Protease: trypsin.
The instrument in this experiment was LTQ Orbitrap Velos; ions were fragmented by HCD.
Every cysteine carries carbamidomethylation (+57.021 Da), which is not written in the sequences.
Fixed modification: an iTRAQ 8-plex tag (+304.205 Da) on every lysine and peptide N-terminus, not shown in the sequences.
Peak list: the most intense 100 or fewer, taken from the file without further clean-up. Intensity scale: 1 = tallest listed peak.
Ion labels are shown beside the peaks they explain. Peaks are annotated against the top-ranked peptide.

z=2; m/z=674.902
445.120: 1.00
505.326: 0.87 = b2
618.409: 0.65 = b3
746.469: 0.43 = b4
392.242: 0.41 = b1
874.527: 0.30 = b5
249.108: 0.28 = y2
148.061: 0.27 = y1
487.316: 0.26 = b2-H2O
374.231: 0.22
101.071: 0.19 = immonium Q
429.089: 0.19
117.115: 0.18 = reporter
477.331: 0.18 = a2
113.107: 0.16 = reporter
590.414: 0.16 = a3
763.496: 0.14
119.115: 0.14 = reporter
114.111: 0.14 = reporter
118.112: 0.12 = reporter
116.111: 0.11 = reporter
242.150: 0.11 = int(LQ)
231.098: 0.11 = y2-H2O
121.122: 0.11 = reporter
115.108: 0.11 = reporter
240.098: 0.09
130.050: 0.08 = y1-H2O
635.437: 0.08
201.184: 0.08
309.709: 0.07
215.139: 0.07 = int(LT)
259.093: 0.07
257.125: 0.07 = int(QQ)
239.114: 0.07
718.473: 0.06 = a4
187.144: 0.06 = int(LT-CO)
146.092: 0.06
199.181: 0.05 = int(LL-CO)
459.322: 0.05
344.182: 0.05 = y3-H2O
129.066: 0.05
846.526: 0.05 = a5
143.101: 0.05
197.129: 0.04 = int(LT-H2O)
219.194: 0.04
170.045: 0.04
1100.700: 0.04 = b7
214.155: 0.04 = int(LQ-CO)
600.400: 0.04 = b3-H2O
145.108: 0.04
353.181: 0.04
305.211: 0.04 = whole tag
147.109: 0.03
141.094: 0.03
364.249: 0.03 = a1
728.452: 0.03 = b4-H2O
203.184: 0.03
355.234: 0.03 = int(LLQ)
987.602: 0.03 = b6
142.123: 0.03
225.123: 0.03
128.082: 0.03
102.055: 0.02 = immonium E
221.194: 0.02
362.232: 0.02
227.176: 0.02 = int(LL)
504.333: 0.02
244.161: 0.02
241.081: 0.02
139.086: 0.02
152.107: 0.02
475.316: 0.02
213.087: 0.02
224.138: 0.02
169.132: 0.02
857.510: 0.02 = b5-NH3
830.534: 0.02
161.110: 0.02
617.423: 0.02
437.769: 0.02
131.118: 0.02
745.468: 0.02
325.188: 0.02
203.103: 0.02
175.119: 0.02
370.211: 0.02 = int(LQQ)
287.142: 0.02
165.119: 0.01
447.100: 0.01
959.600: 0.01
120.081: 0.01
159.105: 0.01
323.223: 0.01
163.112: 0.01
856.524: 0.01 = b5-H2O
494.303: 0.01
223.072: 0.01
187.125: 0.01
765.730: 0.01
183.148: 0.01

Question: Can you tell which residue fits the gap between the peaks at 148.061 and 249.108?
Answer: Difference 101.047, in line with threonine (T) (residue mass 101.048).

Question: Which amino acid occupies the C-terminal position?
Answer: Glutamate, symbol E.

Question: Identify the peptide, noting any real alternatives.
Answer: SLLQQLLTE, 0.99

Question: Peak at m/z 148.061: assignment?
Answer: At m/z 148.061: y1, corresponding to the last residue (E), charge 1+.